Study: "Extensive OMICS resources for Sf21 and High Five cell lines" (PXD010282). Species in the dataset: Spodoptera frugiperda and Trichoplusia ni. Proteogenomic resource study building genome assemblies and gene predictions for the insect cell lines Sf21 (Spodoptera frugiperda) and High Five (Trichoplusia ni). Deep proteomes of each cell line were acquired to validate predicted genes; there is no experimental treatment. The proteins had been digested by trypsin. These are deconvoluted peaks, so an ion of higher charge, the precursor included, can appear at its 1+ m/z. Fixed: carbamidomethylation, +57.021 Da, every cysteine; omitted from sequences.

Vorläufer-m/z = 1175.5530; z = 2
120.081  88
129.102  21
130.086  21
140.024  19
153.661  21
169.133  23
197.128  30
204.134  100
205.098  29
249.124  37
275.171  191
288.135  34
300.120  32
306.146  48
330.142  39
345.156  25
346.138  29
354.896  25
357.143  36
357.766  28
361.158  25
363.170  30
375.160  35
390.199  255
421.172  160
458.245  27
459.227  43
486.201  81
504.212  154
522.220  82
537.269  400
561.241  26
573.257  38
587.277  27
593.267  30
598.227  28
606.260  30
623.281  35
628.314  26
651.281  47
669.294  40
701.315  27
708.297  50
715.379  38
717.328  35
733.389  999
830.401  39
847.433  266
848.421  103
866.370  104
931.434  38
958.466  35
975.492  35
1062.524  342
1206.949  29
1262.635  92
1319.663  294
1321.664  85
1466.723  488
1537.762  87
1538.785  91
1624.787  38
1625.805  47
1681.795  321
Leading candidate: FGTDTFGSAFGSISQNPVFDAGK 99%
Modifications: none; Theoretical neutral mass: 2349.0913 Da; Precursor error: +0.0 ppm; Cleavages seen: 18 of 22; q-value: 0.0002; Organism: Trichoplusia ni; Precursor neutral mass: 2349.091 Da
Explained peaks:
Imm-F	120.08
y(1)-H2O+	129.10
y(1)-NH3+	130.09
internal PV-CO	169.13
internal PV	197.13
y(2)+	204.13
b(2)+	205.10
internal TF	249.12
y(3)+	275.17
b(3)-H2O+	288.14
b(3)+	306.15
internal SQN	330.14
y(4)+	390.20
b(4)+	421.17
internal PVFD	459.23
b(5)-H2O+	504.21
b(5)+	522.22
y(5)+	537.27
b(6)-H2O+	651.28
b(6)+	669.29
b(7)-H2O+	708.30
y(7)-H2O+	715.38
y(7)+	733.39
y(8)-NH3+	830.40
y(8)+	847.43
b(9)-H2O+	866.37
y(9)-NH3+	958.47
y(9)+	975.49
y(10)+	1062.52
y(12)+	1262.64
y(13)+	1319.66
y(14)+	1466.72
y(15)+	1537.76
y(16)+	1624.79